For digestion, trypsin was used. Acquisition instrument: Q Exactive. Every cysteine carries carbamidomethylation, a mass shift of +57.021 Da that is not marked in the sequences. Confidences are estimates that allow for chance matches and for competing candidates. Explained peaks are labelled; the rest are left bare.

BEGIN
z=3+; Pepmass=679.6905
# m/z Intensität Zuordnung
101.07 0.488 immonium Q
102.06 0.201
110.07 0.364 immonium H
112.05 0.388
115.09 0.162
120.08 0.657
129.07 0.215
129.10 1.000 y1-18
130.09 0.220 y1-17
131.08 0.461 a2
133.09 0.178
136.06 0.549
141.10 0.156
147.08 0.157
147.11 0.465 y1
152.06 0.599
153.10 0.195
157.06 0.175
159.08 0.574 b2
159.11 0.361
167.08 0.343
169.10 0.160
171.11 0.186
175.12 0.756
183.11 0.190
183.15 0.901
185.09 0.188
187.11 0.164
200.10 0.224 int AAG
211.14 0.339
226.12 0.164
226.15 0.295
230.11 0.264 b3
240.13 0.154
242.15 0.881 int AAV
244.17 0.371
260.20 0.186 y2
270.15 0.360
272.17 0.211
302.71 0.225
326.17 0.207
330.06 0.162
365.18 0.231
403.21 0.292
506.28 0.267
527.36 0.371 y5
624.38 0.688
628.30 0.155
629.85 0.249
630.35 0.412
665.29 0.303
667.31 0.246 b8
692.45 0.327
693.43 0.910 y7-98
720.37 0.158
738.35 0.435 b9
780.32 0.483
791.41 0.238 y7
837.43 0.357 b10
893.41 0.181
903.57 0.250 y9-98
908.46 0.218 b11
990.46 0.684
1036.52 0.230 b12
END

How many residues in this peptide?
21 residues.

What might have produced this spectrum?
SAAAGTHAAVAQPLPS(+79.97)PGLLK (99%)

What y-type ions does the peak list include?
y1, y2, y5 and y7.

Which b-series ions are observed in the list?
b2, b3, b8, b9, b10, b11 and b12.